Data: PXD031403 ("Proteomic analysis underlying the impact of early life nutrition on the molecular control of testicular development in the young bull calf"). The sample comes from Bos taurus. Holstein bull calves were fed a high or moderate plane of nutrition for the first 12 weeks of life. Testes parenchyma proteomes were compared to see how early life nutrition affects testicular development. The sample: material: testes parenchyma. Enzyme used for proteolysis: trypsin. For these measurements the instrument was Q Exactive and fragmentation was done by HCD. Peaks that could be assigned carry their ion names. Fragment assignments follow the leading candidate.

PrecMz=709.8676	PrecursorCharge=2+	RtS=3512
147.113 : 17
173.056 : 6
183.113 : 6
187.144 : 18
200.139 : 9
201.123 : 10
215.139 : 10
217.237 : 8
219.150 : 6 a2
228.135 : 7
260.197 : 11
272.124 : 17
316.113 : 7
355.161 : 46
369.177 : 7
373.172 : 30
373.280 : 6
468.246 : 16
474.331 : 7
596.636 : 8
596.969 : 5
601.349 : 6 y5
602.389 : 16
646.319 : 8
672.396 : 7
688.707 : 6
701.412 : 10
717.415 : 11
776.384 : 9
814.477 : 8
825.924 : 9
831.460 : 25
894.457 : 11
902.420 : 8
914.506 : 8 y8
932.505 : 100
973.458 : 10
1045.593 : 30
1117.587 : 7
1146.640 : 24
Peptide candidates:
  VFEEELAANQIR: 0.60
Observed mass: 1417.721 Da
Probably mixed in: GDVTITNDGATILK, charge 2, m/z 709.38; its peaks: 147.113 y1, 173.056 b2, 260.197 y2, 272.124 b3, 373.172 b4, 373.280 y3, 474.331 y4, 602.389 y6, 717.415 y7, 831.460 y8, 932.505 y9, 1045.593 y10, 1146.640 y11